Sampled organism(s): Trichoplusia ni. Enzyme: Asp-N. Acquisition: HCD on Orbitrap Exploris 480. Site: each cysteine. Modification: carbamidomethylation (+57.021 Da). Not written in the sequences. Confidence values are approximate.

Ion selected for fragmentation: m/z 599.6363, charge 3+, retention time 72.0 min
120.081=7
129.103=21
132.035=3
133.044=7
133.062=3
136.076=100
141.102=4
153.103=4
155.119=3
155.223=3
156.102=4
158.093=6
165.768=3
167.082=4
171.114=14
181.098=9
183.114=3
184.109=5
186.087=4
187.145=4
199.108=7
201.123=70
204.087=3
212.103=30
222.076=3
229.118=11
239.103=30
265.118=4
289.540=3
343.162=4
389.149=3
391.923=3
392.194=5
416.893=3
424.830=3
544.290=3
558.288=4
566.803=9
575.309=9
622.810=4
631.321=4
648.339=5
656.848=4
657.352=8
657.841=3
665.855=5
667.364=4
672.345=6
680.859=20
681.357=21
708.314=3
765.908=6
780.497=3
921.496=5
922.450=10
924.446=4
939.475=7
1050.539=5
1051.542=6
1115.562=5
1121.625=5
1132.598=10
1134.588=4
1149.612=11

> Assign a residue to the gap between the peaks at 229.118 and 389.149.
Gap: 160.031 | Match: cysteine (C) with carbamidomethylation | Residue mass: 160.031

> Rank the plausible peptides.
DICYRTLKVPNPTYG, very strong

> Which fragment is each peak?
* 239.103 = y(2)+
* 229.118 = b(2)+
* 389.149 = b(3)+
* 708.314 = b(5)+
* 922.450 = b(7)+
* 1050.539 = b(8)+
* 1149.612 = b(9)+
* 575.309 = b(9)++
* 680.859 = b(11)++
* 672.345 = b(11)-NH3++
* 201.123 = a(2)+
* 171.114 = internal PT-CO
* 181.098 = internal PT-H2O
* 184.109 = internal PN-CO
* 199.108 = internal PT
* 212.103 = internal PN
* 265.118 = internal TY
* 133.044 = immonium C(cam)
* 136.076 = immonium Y
* 681.357 = b(11)++ M+1
* 1051.542 = b(8)+ M+1

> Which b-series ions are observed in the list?
b2, b3, b5, b7, b8, b9 and b11.